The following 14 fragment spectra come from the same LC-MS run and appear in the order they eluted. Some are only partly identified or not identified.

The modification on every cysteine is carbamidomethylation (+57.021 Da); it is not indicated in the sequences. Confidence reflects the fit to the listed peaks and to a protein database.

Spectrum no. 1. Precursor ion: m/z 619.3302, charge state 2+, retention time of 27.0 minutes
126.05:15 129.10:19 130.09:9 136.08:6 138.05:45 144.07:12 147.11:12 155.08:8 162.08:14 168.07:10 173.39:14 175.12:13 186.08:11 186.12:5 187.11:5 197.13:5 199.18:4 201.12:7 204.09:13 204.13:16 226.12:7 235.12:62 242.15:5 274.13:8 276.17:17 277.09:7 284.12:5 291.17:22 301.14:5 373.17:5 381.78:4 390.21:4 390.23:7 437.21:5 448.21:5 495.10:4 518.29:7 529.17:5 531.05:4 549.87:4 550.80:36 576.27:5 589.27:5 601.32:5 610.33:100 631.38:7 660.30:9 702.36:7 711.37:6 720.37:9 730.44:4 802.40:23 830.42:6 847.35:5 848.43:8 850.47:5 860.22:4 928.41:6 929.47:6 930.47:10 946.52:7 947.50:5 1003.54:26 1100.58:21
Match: HPGESVIQVSGK
Certainty: high, 99%
Elemental formula: C53H88N16O18; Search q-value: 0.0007
Peak assignments:
ion	m/z
y_1-H2O	129.10
y_1-NH3	130.09
y_1	147.11
internal PG	155.08
y_2-H2O	186.12
y_2-NH3	187.11
y_2	204.13
b_2	235.12
internal IQ	242.15
b_3-H2O	274.13
internal PGE	284.12
y_3	291.17
internal GESV	373.17
y_4	390.23
y_5	518.29
y_11^2+	550.80
b_6-H2O	589.27
precursor-H2O^2+	610.33
y_6	631.38
b_7-H2O	702.36
b_7	720.37
y_7	730.44
b_8-H2O	830.42
b_8	848.43
b_9-NH3	930.47
y_9	946.52
y_10	1003.54
y_11	1100.58

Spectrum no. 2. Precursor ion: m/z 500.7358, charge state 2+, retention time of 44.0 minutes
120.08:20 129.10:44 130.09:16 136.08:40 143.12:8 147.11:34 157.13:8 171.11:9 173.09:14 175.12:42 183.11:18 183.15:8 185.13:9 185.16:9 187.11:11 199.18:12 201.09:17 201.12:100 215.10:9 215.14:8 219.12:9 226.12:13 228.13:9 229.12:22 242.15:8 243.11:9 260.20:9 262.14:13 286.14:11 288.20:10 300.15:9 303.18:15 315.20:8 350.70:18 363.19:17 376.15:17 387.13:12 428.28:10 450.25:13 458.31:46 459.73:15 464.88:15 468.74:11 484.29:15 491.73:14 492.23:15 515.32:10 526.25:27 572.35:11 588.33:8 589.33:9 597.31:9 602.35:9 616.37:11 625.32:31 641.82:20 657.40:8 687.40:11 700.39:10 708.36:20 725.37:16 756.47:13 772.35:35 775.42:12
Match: DLM[Oxidation]VYTDK
Certainty: high, 99%
Elemental formula: C43H69N9O16S; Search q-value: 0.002
Peak assignments:
ion	m/z
y_1-H2O	129.10
y_1-NH3	130.09
imm(Y)	136.08
y_1	147.11
a_2	201.12
b_2	229.12
y_2	262.14
y_3	363.19
b_3	376.15
precursor-CH4SO^2+	468.74
precursor-H2O^2+	491.73
precursor-H2O^2+ 13C	492.23
y_4	526.25
y_5	625.32
y_6-CH4SO	708.36
y_6	772.35

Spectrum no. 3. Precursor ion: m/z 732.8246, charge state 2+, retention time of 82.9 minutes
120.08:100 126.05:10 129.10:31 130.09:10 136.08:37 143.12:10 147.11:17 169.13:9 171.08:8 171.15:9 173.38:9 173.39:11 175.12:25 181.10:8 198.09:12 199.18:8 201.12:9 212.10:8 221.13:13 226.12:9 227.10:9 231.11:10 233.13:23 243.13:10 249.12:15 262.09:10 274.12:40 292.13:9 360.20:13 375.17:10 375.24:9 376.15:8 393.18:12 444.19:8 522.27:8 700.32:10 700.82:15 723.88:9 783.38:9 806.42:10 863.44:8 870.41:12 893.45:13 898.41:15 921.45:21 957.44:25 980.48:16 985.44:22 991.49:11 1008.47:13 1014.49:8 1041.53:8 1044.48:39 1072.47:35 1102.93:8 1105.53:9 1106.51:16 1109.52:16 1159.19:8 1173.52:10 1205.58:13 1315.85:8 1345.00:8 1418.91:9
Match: GSFTSS[Formyl]SNFM[Oxidation]SIR
Certainty: very low, 30%
Next best: GSFTS[Formyl]SSNFM[Oxidation]SIR (very low, 30%); GSFTSSS[Formyl]NFM[Oxidation]SIR (very low, 25%)
The doubt is over which residue is modified.
Peak assignments, taking the likeliest candidate:
ion	m/z
imm(F)	120.08
y_1	175.12
b_3-H2O	274.12
b_3	292.13
b_4-H2O	375.17
y_3	375.24
b_4	393.18
y_4	522.27
precursor-CH4SO^2+	700.82
y_6	783.38
y_7-CH4SO	806.42
y_7	870.41
y_8	985.44
y_9-CH4SO	1008.47
y_9	1072.47
y_10-CH4SO	1109.52
y_10	1173.52

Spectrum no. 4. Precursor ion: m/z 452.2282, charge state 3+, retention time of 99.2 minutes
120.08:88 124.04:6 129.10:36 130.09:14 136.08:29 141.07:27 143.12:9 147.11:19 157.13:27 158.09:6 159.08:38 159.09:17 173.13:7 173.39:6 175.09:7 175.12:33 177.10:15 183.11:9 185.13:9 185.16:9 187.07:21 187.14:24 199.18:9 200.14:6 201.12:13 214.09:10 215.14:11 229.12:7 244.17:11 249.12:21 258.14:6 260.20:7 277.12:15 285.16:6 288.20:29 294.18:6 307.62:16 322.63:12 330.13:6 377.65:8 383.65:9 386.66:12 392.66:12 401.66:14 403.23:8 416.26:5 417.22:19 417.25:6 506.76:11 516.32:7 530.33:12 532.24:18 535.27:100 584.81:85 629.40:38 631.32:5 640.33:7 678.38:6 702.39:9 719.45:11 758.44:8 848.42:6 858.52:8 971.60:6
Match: none found

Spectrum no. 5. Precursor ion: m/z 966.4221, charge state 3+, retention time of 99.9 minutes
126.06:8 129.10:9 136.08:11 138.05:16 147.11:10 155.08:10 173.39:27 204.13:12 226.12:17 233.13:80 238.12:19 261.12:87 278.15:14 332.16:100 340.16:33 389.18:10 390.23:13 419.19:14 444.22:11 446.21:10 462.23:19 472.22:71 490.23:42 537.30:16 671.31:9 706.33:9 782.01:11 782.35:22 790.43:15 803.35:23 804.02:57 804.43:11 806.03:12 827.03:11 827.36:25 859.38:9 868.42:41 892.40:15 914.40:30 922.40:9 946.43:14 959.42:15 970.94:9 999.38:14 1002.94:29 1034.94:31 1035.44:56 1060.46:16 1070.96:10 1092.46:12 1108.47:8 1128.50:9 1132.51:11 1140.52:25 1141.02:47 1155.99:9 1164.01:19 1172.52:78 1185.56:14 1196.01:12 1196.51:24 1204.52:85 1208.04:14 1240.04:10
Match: GTPYAPGANPENGMDSHGM[Dioxidation]LPSM[Oxidation]FSVGK
Certainty: very low, 30%
Peak assignments:
ion	m/z
y_1-H2O	129.10
imm(Y)	136.08
y_1	147.11
y_2	204.13
internal APG	226.12
b_3-H2O	238.12
internal PYA	332.16
internal PGAN	340.16
internal YAPG	389.18
y_4	390.23
b_4	419.19
a_5	462.23
b_5-H2O	472.22
b_5	490.23
y_5	537.30
y_8-CH4SO	804.43
y_15-H2O^2+	827.36
y_8	868.42
y_19-CH4SO^2+	1002.94
y_19^2+	1034.94
y_19^2+ 13C	1035.44
y_22^2+	1155.99
y_23-CH4SO^2+	1172.52
y_23-NH3^2+	1196.01
y_23-NH3^2+ 13C	1196.51
y_23^2+	1204.52
y_24-CH4SO^2+	1208.04
y_24^2+	1240.04

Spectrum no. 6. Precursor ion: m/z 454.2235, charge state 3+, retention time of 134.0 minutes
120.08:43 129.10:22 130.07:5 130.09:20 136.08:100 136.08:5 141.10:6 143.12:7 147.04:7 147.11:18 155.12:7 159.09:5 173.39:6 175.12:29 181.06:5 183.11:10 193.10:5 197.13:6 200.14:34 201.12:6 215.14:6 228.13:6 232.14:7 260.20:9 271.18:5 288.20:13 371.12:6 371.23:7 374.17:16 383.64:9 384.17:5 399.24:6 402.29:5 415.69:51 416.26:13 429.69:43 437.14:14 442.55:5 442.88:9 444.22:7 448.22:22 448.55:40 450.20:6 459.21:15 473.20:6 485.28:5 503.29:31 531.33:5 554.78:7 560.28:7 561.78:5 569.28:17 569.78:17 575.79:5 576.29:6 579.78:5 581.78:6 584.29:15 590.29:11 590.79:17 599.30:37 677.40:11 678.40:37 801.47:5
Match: YGFLLPESQIR with a calcium ion in place of two protons (+37.947 Da) (unlocalised)
Certainty: fairly high, 90%
Peak assignments:
ion	m/z
imm(F)	120.08
imm(Y)	136.08
y_1	175.12
a_2	193.10
y_2-NH3	271.18
y_2	288.20
y_6^2+	384.17
y_3-NH3	399.24
y_3	416.26
precursor-H2O^3+	448.22
precursor-NH3^3+	448.55
y_4-H2O	485.28
y_4	503.29
y_9-H2O^2+	561.78
y_10-H2O^2+	590.29
y_10^2+	599.30

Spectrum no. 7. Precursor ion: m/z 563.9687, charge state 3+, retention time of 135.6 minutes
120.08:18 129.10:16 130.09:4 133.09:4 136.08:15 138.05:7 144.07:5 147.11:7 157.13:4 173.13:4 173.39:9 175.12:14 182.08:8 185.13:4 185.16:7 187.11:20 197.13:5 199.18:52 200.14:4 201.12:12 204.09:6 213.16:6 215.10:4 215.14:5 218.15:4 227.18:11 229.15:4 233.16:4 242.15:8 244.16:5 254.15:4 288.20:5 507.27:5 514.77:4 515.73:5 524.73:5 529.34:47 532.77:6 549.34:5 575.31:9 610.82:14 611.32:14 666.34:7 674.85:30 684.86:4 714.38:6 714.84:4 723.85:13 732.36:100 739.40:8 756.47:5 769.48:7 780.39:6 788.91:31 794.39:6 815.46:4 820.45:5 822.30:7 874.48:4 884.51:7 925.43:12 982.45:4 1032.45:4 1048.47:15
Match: LLDQAQAGDNIGALLR plus a sodium ion in place of a proton (+21.982 Da), site not determined
Certainty: fairly high, 90%
Peak assignments:
ion	m/z
internal AL-CO	157.13
y_1	175.12
internal AL	185.13
a_2	199.18
b_2	227.18
internal IGA	242.15
y_2	288.20
y_5	529.34
y_11^2+	575.31
y_12^2+	610.82
y_12^2+ 13C	611.32
y_13-NH3^2+	666.34
y_13^2+	674.85
y_14-NH3^2+	723.85
y_14^2+	732.36
y_7	756.47
b_8-NH3	780.39
y_15^2+	788.91
b_10	1048.47

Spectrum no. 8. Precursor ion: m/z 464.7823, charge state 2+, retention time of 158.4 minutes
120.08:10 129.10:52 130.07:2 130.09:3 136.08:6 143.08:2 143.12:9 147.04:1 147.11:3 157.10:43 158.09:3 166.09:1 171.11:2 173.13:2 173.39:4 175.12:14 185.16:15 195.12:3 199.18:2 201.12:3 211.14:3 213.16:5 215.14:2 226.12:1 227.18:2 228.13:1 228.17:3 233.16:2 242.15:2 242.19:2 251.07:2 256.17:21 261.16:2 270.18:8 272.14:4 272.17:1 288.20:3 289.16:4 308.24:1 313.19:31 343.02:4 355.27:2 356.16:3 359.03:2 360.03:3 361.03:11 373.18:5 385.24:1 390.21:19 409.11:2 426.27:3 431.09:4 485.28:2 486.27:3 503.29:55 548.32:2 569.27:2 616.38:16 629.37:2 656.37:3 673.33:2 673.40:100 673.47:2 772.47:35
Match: [Carbamyl]-LVGIITNR
Certainty: fairly high, 90%
Elemental formula: C40H73N13O12; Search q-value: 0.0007
Peak assignments:
ion	m/z
a_1	129.10
internal GI-CO	143.12
b_1	157.10
y_1-NH3	158.09
internal GI	171.11
y_1	175.12
internal II-CO	199.18
internal IT	215.14
internal II	227.18
a_2	228.17
b_2	256.17
internal VGI	270.18
y_2-NH3	272.14
y_2	289.16
b_3	313.19
y_3-NH3	373.18
internal GIIT	385.24
y_3	390.21
b_4	426.27
y_4-H2O	485.28
y_4-NH3	486.27
y_4	503.29
y_5	616.38
y_6-NH3	656.37
y_6	673.40
y_7	772.47

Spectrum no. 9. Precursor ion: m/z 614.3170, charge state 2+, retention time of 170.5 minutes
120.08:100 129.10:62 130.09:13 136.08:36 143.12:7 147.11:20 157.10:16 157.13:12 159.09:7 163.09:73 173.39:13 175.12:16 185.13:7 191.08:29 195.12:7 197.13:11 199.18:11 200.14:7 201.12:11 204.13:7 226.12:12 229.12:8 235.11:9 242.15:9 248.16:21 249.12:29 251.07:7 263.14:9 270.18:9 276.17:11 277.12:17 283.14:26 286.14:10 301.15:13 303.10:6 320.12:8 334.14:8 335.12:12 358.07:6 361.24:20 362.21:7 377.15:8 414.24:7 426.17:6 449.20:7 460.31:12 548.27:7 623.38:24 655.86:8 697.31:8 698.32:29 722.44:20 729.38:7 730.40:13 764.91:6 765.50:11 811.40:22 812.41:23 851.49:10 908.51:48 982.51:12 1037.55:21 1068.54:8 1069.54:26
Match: [Carbamyl]-FEGEVYVLTK
Certainty: fairly high, 85%
Elemental formula: C57H86N12O18; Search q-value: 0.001
Peak assignments:
ion	m/z
imm(F)	120.08
y_1-H2O	129.10
y_1-NH3	130.09
imm(Y)	136.08
y_1	147.11
a_1	163.09
b_1	191.08
internal EV-CO	201.12
internal EV	229.12
y_2	248.16
internal VY	263.14
internal GEV	286.14
b_2	320.12
y_3	361.24
internal VYV	362.21
b_3	377.15
internal GEVY	449.20
y_4	460.31
y_5	623.38
y_6	722.44
y_7	851.49
y_8	908.51
y_9	1037.55

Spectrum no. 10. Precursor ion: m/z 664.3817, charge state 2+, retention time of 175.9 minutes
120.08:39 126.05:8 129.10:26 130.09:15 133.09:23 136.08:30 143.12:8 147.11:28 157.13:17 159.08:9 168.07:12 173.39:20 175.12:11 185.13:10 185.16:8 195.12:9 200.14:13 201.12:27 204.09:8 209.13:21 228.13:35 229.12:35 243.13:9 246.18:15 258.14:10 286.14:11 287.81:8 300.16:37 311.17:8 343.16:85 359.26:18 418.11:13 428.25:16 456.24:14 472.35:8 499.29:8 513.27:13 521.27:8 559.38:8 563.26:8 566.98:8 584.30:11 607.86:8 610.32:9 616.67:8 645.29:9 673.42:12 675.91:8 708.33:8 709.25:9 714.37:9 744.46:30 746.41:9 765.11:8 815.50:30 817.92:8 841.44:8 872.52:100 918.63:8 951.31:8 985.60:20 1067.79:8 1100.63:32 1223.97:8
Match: [Carbamyl]-AIDLGAANSLLVK
Certainty: fairly high, 90%
Elemental formula: C58H102N16O19; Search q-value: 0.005
Peak assignments:
ion	m/z
y_1-H2O	129.10
y_1-NH3	130.09
y_1	147.11
a_2	200.14
internal SL	201.12
b_2	228.13
internal ID	229.12
y_2	246.18
internal DLG	286.14
b_3	343.16
y_3	359.26
y_9-NH3^2+	428.25
b_4	456.24
y_4	472.35
b_5	513.27
y_5	559.38
b_6	584.30
y_6	673.42
y_7	744.46
y_8	815.50
y_9	872.52
y_10	985.60
y_11	1100.63

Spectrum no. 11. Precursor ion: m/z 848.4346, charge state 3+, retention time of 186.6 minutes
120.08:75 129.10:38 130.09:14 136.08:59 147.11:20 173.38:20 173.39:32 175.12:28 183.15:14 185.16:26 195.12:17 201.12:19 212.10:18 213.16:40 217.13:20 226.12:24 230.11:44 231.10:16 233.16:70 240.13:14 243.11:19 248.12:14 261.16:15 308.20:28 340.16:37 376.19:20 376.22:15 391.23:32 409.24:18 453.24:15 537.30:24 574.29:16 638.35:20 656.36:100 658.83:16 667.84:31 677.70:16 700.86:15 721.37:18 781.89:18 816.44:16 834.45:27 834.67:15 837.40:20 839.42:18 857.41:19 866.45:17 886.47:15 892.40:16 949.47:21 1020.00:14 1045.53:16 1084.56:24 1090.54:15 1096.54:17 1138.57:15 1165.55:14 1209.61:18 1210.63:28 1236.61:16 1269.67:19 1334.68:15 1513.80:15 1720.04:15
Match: FLDPPLHEFLPNTM[Oxidation]EEITALAK via the M+1 peak
Certainty: medium, 80%
Peak assignments:
ion	m/z
imm(F)	120.08
y_1-H2O	129.10
y_1-NH3	130.09
y_1	147.11
y_2-NH3	201.12
a_2	233.16
b_2	261.16
internal PPL	308.20
b_3	376.19
internal PPLHE	574.29
y_12-NH3^2+	658.83
b_8	949.47
b_9	1096.54
b_10	1209.61
b_10 13C	1210.63
y_11	1236.61

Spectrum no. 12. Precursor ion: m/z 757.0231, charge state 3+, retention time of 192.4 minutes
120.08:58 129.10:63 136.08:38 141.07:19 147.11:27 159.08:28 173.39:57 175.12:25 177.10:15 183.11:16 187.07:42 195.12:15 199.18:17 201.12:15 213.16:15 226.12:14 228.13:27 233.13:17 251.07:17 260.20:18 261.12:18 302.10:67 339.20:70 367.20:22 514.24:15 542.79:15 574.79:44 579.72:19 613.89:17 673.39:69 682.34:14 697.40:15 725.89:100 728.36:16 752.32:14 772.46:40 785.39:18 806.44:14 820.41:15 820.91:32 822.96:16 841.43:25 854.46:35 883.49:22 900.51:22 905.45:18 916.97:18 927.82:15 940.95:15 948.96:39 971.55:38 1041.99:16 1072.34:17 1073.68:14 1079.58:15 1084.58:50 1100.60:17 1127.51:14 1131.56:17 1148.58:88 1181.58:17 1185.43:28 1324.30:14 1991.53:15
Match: ADDASEANM[Oxidation]ELLAQVGENLLK with a sodium ion in place of a proton (+21.982 Da); the site is not settled
Certainty: fairly high, 90%
Peak assignments:
ion	m/z
y_1-H2O	129.10
y_1	147.11
a_2	159.08
b_2	187.07
y_2	260.20
b_3	302.10
y_6	673.39
y_7	772.46
y_8-NH3	883.49
y_8	900.51
y_16^2+	905.45
y_17-CH4SO^2+	916.97
y_17^2+	948.96
y_9	971.55
y_19^2+	1041.99
b_10	1072.34
b_11	1185.43

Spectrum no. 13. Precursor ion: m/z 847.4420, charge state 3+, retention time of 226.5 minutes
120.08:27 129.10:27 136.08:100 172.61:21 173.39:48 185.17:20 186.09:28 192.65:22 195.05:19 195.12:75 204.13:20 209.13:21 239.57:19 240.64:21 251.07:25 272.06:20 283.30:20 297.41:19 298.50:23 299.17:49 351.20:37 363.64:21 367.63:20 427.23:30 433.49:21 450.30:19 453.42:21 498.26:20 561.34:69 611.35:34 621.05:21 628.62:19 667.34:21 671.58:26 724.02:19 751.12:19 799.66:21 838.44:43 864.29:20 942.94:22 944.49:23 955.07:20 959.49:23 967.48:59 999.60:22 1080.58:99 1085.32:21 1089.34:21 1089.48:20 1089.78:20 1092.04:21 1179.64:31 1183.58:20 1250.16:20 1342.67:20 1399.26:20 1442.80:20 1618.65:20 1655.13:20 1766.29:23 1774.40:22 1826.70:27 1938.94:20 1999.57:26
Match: NALQALVDGDLSYVIEYNPIFGK via the M+1 peak
Certainty: high, 99%
Elemental formula: C117H179N27O36; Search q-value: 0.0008
Peak assignments:
ion	m/z
imm(F)	120.08
y_1-H2O	129.10
imm(Y)	136.08
b_2	186.09
y_2	204.13
b_3	299.17
y_3	351.20
b_4	427.23
b_5	498.26
y_5	561.34
b_6	611.35
y_7	838.44
y_8	967.48
y_9	1080.58
y_10	1179.64
b_13-H2O	1342.67

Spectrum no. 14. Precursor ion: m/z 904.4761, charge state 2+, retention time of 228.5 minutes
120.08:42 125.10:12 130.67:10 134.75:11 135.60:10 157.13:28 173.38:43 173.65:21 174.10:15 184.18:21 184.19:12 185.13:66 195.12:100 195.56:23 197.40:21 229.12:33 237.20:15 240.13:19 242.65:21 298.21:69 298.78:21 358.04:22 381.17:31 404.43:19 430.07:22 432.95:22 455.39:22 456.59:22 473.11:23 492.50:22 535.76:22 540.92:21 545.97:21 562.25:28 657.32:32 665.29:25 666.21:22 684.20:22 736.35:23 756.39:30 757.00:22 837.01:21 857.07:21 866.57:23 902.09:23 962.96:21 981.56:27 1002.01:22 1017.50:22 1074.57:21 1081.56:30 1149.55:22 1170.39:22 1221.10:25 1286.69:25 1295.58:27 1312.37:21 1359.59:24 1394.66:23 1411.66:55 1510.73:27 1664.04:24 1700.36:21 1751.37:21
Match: LALVSENPLDVLFQEV with a sodium ion in place of a proton (+21.982 Da) (unlocalised)
Certainty: very low, 35%
Peak assignments:
ion	m/z
imm(F)	120.08
a_2	157.13
b_2	185.13
b_3	298.21
y_5	657.32
y_6	756.39
y_9	1081.56
y_12-NH3	1394.66
y_12	1411.66
y_13	1510.73

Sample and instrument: Label-free metaproteomics of stool microbes from healthy volunteers and ulcerative colitis patients, run in parallel with 16S rRNA sequencing, to find proteins differing between the groups. A subset of samples was also enriched with a biotinylated fluorophosphonate probe to profile active serine hydrolases. Conditions of this sample: organism: human gut microbiota; material: fecal microbes (stool). Digestion enzyme: trypsin. Acquisition: HCD on Orbitrap Fusion.